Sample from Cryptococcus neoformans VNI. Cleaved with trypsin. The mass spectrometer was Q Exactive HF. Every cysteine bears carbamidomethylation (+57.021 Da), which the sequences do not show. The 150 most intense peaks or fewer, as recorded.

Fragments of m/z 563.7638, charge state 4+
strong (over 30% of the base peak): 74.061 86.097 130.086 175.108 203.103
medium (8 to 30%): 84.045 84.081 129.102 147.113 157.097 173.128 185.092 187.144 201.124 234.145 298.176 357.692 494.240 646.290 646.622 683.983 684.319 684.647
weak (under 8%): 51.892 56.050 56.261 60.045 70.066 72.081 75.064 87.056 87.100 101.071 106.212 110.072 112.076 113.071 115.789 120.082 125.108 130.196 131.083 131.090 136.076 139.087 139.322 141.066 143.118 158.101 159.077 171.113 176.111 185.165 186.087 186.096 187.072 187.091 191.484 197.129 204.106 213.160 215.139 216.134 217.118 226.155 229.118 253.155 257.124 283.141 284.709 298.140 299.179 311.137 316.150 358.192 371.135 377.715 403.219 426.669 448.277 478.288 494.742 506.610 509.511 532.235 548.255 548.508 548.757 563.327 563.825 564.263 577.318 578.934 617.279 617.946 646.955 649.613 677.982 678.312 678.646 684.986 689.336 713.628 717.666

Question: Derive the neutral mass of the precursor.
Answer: 2251.026 Da, found by subtracting 1.00728 from the m/z and multiplying the difference by 4.

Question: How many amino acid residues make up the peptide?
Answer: 20 residues in total.

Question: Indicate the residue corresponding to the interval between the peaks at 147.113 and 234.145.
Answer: The residue matching the gap of 87.032 is serine (S), residue mass 87.032.

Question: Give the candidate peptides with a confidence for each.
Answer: TTLSDNQDKFDSADHETLSK
Probability: 99%

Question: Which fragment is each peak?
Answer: 60.045 Imm-S; 74.061 y1(2+); 84.045 Imm-E-H2O; 84.081 Imm-K-NH3; 86.097 Imm-L/I; 87.056 Imm-N; 87.100 Imm-L/I iso1; 101.071 Imm-Q; 110.072 Imm-H; 120.082 Imm-F; 129.102 y1-H2O; 130.086 y1-NH3; 131.083 internal-SA-CO; 131.090 y1-NH3 iso1; 141.066 internal-SA-H2O; 147.113 y1; 159.077 internal-SA; 173.128 internal-LS-CO; 175.108 a2; 176.111 a2 iso1; 185.092 b2-H2O; 186.096 b2-H2O iso1; 187.072 internal-AD; 187.144 internal-TL-CO; 197.129 internal-TL-H2O; 201.124 internal-LS; 203.103 b2; 204.106 b2 iso1; 215.139 internal-TL; 216.134 y2-H2O; 217.118 y2-NH3; 234.145 y2; 298.140 internal-LSD-H2O; 298.176 b3-H2O; 299.179 b3-H2O iso1; 316.150 internal-LSD; 357.692 y6(2+); 358.192 y6(2+) iso1; 403.219 b4; 448.277 y4; 494.240 y9(2+); 494.742 y9(2+) iso1; 577.318 y5; 578.934 y15(3+); 617.279 y16(3+); 646.290 y17(3+); 646.622 y17(3+) iso1; 646.955 y17(3+) iso2; 683.983 y18(3+); 684.319 y18(3+) iso1; 689.336 y12(2+); 717.666 y19(3+)

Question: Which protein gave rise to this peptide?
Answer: Transcriptional coregulator SSA1 (SSA1, J9VZ70), residues 549 to 568.

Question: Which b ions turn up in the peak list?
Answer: b2 and b4.